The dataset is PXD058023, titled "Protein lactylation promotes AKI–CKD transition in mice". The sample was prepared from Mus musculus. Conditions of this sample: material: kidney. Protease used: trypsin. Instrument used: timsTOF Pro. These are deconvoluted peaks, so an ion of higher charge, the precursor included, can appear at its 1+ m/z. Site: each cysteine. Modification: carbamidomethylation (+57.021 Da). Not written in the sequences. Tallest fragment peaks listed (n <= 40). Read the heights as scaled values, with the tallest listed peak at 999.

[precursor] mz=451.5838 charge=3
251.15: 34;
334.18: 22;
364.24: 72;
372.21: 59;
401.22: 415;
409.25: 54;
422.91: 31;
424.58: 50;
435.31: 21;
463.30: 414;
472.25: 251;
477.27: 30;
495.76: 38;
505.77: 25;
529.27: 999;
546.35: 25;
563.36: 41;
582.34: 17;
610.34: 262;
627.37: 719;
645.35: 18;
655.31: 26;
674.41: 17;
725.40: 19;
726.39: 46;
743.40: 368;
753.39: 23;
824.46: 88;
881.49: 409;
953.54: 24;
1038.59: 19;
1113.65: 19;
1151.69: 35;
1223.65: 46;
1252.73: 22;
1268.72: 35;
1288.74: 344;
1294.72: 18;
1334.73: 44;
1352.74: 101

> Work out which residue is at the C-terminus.
R, that is, arginine.

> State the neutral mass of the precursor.
In daltons, 1351.730, from (m/z − 1.00728) × 3.

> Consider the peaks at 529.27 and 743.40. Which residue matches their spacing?
Subtraction gives 214.13, which matches the residue mass of lysine (K) with hydroxyisobutyrylation (214.13).

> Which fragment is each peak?
251.15 = b2 | 364.24 = b3 | 372.21 = y6^2 | 401.22 = y3 | 435.31 = a4 | 463.30 = b4 | 472.25 = y4 | 529.27 = y5 | 610.34 = b5 | 725.40 = y6-H2O | 743.40 = y6 | 824.46 = b6 | 881.49 = b7 | 1151.69 = y10-CH4SO | 1352.74 = precursor

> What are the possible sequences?
HLLVM[+15.9949]K[+86.0368]GAPER (highly likely)